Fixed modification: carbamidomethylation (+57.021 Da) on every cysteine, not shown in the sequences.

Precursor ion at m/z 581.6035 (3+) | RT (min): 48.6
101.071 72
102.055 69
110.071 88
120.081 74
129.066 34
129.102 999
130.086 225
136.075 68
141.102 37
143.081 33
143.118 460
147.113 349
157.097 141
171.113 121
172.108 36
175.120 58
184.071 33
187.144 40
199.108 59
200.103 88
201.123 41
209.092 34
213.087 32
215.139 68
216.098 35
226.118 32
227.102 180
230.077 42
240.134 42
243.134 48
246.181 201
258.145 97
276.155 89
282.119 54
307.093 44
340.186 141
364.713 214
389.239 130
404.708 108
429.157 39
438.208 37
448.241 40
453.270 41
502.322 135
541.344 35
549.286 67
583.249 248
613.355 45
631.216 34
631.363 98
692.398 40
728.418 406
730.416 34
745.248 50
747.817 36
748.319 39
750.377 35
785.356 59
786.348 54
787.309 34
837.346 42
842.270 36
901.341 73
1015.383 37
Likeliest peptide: GVGSHM(ox)SDNNPEILEK
Confidence: 0.98
Theoretical neutral mass: 1741.7941 Da | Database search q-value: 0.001 | Source protein: Uncharacterized protein (D9Q98_003508, A0A9D4YZ09) | Location: 30-45 | Specificity: one end was not made by the enzyme
Peak identities:
102.055  immonium E
110.071  immonium H
129.102  a2
130.086  y1-NH3
147.113  y1
157.097  b2
199.108  int. PE-CO
209.092  int. PE-H2O
215.139  int. EI-CO
227.102  int. PE
230.077  int. DN
243.134  int. EI
258.145  y2-H2O
276.155  y2
282.119  int. GSH
340.186  int. PEI
364.713  y6^2
389.239  y3
429.157  int. GSHM(ox)
438.208  b5
453.270  int. PEIL
502.322  y4
613.355  y5-H2O
631.363  y5
728.418  y6
787.309  b8
837.346  b9-CH4SO
901.341  b9
1015.383  b10

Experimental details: Derived from Chlorella vulgaris. The study compares protein extraction from the green alga Chlorella vulgaris by classical microwave treatment and by a self-developed spark discharge (plasma), and looks at protein modifications to judge which method is gentler. Proteins were recovered from the supernatant and the pellet, processed either directly after treatment or after 2 h incubation on ice. Conditions of this sample: material: whole cells; treatment: spark discharge; extract: pellet; time: directly processed. Digestion: trypsin. Instrument: Q Exactive, HCD.